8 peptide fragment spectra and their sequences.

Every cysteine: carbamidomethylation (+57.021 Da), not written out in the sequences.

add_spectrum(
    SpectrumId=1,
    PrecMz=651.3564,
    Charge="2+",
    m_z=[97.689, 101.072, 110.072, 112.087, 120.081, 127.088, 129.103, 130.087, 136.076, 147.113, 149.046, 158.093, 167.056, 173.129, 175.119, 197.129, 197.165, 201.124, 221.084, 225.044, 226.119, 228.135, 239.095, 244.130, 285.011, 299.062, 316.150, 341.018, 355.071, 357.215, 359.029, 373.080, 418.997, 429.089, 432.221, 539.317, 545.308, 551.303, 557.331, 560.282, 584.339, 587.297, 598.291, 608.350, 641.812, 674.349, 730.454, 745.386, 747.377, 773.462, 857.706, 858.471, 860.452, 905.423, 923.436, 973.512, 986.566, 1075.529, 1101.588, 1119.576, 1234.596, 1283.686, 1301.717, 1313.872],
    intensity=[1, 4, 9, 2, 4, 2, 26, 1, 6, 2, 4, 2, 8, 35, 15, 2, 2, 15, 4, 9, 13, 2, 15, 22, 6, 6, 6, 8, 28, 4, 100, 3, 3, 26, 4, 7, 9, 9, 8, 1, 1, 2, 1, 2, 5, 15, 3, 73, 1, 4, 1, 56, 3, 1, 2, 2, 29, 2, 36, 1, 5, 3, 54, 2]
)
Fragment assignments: [(175.12, "y1"), (432.22, "y3"), (545.31, "y4"), (674.35, "y5"), (745.39, "y6"), (858.47, "y7"), (986.57, "y8"), (1101.59, "y9"), (551.30, "y9++"), (201.12, "b2"), (316.15, "b3"), (557.33, "b5"), (158.09, "y1-NH3"), (539.32, "b5-H2O"), (173.13, "a2"), (1301.72, "p"), (244.13, "int DK"), (357.22, "int DKL"), (101.07, "imm Q"), (112.09, "imm R-NH3")]
Best candidate: TVDKLAELQER
How sure: 99%
Precursor mass error: -0.3 ppm; Share of listed intensity explained: 55%; Bond coverage: 8 of 10; Measured neutral mass: 1300.698 Da

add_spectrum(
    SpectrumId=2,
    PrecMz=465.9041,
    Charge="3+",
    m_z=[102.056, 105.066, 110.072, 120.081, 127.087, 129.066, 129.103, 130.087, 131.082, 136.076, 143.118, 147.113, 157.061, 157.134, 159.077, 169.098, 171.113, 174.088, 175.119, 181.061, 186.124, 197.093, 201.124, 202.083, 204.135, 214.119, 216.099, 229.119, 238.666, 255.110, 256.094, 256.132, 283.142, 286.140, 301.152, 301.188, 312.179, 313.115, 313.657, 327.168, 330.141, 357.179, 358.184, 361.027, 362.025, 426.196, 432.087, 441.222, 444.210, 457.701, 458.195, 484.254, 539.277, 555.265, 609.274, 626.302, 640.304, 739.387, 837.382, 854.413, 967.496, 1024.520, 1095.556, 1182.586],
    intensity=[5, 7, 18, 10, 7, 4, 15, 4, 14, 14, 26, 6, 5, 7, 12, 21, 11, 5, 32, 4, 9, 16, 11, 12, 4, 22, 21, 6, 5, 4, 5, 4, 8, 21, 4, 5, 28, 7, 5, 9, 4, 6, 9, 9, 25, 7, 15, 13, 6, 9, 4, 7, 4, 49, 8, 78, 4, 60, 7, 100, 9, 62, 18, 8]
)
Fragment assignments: [(175.12, "y1"), (312.18, "y2"), (441.22, "y3"), (555.27, "y4"), (626.30, "y5"), (313.66, "y5++"), (739.39, "y6"), (854.41, "y7"), (967.50, "y8"), (484.25, "y8++"), (1024.52, "y9"), (1095.56, "y10"), (1182.59, "y11"), (214.12, "b2"), (301.15, "b3"), (609.27, "y5-NH3"), (837.38, "y7-NH3"), (539.28, "y10-H2O++"), (197.09, "b2-NH3"), (283.14, "b3-H2O"), (186.12, "a2"), (129.07, "int AG"), (131.08, "int SA-CO"), (143.12, "int GL-CO"), (159.08, "int SA"), (171.11, "int GL"), (174.09, "int NS-CO"), (201.12, "int LD-CO"), (202.08, "int NS"), (216.10, "int SAG"), (229.12, "int LD"), (286.14, "int GLD"), (330.14, "int NSAG"), (357.18, "int AGLD"), (102.06, "imm E"), (110.07, "imm H")]
Best candidate: VNSAGLDLANEHR
How sure: 99%
Precursor mass error: +0.2 ppm; Share of listed intensity explained: 76%; Bond coverage: 11 of 12; Measured neutral mass: 1394.690 Da

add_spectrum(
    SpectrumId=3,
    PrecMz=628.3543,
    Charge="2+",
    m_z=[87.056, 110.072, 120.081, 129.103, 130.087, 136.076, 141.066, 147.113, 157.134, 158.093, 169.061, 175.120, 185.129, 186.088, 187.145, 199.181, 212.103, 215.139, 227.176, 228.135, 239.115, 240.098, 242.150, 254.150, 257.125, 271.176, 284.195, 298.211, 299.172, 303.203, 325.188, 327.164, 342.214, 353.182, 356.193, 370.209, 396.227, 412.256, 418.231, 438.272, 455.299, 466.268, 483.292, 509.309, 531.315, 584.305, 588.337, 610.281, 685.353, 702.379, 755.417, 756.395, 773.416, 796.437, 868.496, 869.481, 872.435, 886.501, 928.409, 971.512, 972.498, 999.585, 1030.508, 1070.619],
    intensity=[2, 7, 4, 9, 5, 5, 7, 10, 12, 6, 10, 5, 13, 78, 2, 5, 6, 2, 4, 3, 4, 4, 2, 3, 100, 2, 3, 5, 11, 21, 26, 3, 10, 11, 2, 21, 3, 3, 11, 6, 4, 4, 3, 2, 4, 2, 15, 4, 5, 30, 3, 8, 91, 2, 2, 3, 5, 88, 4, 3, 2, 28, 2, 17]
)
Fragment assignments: [(147.11, "y1"), (303.20, "y3"), (418.23, "y4"), (531.32, "y5"), (588.34, "y6"), (702.38, "y7"), (773.42, "y8"), (886.50, "y9"), (999.59, "y10"), (1070.62, "y11"), (186.09, "b2"), (257.13, "b3"), (370.21, "b4"), (483.29, "b5"), (129.10, "y1-H2O"), (130.09, "y1-NH3"), (685.35, "y7-NH3"), (756.40, "y8-NH3"), (868.50, "y9-H2O"), (869.48, "y9-NH3"), (169.06, "b2-NH3"), (239.12, "b3-H2O"), (240.10, "b3-NH3"), (353.18, "b4-NH3"), (466.27, "b5-NH3"), (158.09, "a2"), (342.21, "a4"), (455.30, "a5"), (157.13, "int AL-CO"), (185.13, "int AL"), (199.18, "int LL-CO"), (227.18, "int LL"), (298.21, "int ALL"), (299.17, "int NAL"), (356.19, "int LANG"), (412.26, "int NALL"), (87.06, "imm N")]
Best candidate: ANALLANGLDGVK
How sure: 99%
Precursor mass error: +0.7 ppm; Share of listed intensity explained: 85%; Bond coverage: 10 of 12; Species: Enterobacter cloacae; Measured neutral mass: 1254.694 Da

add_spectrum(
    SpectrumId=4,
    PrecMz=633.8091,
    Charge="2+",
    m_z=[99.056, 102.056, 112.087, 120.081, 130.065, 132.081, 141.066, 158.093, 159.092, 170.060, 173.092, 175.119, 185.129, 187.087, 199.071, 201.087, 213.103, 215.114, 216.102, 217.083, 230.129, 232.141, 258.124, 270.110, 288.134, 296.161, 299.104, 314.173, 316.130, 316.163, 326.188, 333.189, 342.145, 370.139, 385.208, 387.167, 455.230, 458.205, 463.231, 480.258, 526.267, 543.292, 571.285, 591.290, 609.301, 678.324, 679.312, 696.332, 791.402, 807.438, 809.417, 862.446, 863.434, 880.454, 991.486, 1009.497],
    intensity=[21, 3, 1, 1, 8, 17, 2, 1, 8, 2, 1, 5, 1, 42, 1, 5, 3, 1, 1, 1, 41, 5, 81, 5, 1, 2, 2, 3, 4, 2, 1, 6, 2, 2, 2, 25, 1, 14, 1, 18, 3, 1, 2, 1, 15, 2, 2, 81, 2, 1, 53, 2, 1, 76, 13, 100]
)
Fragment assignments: [(175.12, "y1"), (232.14, "y2"), (333.19, "y3"), (480.26, "y4"), (609.30, "y5"), (696.33, "y6"), (809.42, "y7"), (880.45, "y8"), (1009.50, "y9"), (258.12, "b2"), (387.17, "b3"), (458.21, "b4"), (571.29, "b5"), (158.09, "y1-NH3"), (215.11, "y2-NH3"), (316.16, "y3-NH3"), (463.23, "y4-NH3"), (591.29, "y5-H2O"), (678.32, "y6-H2O"), (679.31, "y6-NH3"), (791.40, "y7-H2O"), (862.45, "y8-H2O"), (863.43, "y8-NH3"), (991.49, "y9-H2O"), (230.13, "a2"), (543.29, "a5"), (173.09, "int EA-CO"), (185.13, "int AL"), (199.07, "int SE-H2O"), (201.09, "int EA"), (217.08, "int SE"), (288.13, "int WE-CO"), (296.16, "int EAL-H2O"), (314.17, "int EAL"), (316.13, "int WE"), (102.06, "imm E"), (112.09, "imm R-NH3"), (120.08, "imm F"), (159.09, "imm W")]
Best candidate: AWEALSEFTGR
How sure: 99%
Precursor mass error: -0.3 ppm; Share of listed intensity explained: 84%; Bond coverage: 9 of 10; Species: Enterobacter cloacae; Measured neutral mass: 1265.604 Da

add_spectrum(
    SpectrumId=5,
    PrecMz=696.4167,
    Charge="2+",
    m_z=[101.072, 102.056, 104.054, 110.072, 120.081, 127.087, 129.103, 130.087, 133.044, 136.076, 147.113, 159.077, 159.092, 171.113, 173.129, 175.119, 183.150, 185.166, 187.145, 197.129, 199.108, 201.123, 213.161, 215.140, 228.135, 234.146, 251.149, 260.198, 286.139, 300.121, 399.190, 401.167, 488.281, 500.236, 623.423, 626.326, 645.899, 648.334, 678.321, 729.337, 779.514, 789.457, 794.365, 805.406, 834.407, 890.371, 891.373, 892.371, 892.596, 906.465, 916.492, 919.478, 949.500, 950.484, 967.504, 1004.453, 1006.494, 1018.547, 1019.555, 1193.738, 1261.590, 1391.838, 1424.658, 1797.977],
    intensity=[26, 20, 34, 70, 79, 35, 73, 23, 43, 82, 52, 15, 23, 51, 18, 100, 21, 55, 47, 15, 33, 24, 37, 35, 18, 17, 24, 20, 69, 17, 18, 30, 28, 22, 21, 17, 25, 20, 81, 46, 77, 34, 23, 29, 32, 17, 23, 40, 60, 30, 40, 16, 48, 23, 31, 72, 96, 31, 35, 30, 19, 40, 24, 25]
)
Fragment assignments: [(147.11, "y1"), (260.20, "y2"), (623.42, "y5"), (779.51, "y7"), (892.60, "y8"), (1193.74, "y11"), (645.90, "y12++"), (199.11, "b2"), (286.14, "b3"), (401.17, "b4"), (500.24, "b5"), (906.47, "b9"), (1019.56, "b10"), (129.10, "y1-H2O"), (130.09, "y1-NH3"), (171.11, "a2"), (300.12, "int PSD"), (399.19, "int PSDV"), (110.07, "imm H")]
Best candidate: TPSDVLGVHLLLK
How sure: 99%
Precursor mass error: +0.3 ppm; Share of listed intensity explained: 32%; Bond coverage: 11 of 12; Species: Enterobacter cloacae; Measured neutral mass: 1390.819 Da

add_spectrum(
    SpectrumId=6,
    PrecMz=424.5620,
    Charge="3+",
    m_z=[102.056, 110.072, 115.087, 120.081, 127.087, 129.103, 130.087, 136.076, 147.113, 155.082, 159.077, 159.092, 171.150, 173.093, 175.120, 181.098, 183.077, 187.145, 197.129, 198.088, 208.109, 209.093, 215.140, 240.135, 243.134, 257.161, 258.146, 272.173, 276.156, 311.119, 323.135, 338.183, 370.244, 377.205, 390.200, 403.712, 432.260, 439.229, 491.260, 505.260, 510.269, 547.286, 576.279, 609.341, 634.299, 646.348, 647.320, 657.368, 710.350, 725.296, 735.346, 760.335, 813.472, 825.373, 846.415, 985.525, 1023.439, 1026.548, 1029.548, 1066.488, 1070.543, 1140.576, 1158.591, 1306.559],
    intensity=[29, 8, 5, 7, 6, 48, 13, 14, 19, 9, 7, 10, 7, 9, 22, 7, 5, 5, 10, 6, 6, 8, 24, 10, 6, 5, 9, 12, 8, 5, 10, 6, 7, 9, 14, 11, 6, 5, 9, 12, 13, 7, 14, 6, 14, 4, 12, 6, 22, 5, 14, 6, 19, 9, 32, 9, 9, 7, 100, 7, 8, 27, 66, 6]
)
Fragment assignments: [(175.12, "y1"), (657.37, "y6"), (813.47, "y7"), (1029.55, "y9"), (1158.59, "y10"), (243.13, "b2"), (257.16, "y2-NH3"), (1140.58, "y10-H2O"), (215.14, "a2"), (102.06, "imm E")]
Best candidate: LETDRGPQTVR
How sure: 99%
Precursor mass error: +0.9 ppm; Share of listed intensity explained: 36%; Bond coverage: 5 of 10; Species: Enterobacter cloacae; Measured neutral mass: 1270.664 Da

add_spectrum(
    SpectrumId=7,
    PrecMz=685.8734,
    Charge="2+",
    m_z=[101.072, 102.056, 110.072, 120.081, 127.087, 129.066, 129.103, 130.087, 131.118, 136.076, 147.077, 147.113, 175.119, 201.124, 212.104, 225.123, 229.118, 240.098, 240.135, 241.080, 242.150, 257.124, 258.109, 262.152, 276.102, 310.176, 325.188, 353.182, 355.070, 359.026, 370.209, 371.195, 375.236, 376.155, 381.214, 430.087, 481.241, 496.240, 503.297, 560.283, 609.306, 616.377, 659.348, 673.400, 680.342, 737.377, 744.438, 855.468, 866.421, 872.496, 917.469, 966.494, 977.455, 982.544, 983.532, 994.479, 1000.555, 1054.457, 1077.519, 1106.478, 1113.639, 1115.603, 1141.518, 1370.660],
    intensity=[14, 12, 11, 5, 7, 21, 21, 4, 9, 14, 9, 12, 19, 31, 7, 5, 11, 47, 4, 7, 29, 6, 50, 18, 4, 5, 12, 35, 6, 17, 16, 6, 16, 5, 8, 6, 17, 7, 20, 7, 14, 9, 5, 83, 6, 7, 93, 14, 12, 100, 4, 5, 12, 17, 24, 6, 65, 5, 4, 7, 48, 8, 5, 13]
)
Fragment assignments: [(175.12, "y1"), (262.15, "y2"), (375.24, "y3"), (503.30, "y4"), (616.38, "y5"), (673.40, "y6"), (744.44, "y7"), (872.50, "y8"), (1000.56, "y9"), (1113.64, "y10"), (258.11, "b2"), (371.20, "b3"), (855.47, "y8-NH3"), (982.54, "y9-H2O"), (983.53, "y9-NH3"), (240.10, "b2-H2O"), (241.08, "b2-NH3"), (353.18, "b3-H2O"), (481.24, "b4-H2O"), (609.31, "b5-H2O"), (680.34, "b6-H2O"), (102.06, "a1"), (129.07, "int AG"), (201.12, "int LS"), (242.15, "int QL"), (257.12, "int QQ"), (370.21, "int QLQ"), (101.07, "imm Q")]
Best candidate: EQLQQAGLQLSR
How sure: 99%
Precursor mass error: +0.6 ppm; Share of listed intensity explained: 74%; Bond coverage: 10 of 11; Measured neutral mass: 1369.732 Da

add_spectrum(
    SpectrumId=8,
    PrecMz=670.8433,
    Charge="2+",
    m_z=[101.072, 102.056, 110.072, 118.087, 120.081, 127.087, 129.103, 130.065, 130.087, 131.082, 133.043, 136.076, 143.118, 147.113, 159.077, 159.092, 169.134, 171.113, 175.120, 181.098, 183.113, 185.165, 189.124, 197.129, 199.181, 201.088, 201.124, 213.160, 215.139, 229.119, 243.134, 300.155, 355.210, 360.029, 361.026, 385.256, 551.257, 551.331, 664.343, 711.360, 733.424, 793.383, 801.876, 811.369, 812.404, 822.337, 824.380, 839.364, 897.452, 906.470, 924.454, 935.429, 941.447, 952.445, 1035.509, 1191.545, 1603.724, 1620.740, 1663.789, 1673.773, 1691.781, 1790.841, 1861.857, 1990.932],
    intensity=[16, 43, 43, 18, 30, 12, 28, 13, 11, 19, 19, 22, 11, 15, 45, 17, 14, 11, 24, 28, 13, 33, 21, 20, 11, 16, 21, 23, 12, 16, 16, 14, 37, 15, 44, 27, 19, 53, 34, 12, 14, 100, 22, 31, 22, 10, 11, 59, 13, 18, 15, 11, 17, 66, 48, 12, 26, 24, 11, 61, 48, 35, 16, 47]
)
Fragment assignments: [(118.09, "y1"), (189.12, "y2"), (839.36, "b6"), (952.45, "b7"), (171.11, "y2-H2O"), (822.34, "b6-NH3"), (935.43, "b7-NH3"), (101.07, "a1"), (811.37, "a6"), (924.45, "a7"), (110.07, "imm H"), (133.04, "imm C(cam)"), (159.09, "imm W")]
Best candidate: QIHNCWLISAV
How sure: 90%
Precursor mass error: +1.0 ppm; Share of listed intensity explained: 21%; Bond coverage: 4 of 10; Measured neutral mass: 1339.672 Da

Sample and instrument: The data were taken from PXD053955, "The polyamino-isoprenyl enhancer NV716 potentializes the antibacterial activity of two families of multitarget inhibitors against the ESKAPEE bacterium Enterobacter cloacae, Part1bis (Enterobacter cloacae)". The sample material stems from Enterobacter cloacae. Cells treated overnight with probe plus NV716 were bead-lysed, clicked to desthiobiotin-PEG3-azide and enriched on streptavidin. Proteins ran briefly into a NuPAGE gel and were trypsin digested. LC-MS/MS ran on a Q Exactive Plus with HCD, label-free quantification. Digestion: trypsin. For these measurements the instrument was Q Exactive Plus. Processing: isotope clusters collapsed and converted to charge 1; other peaks left as measured.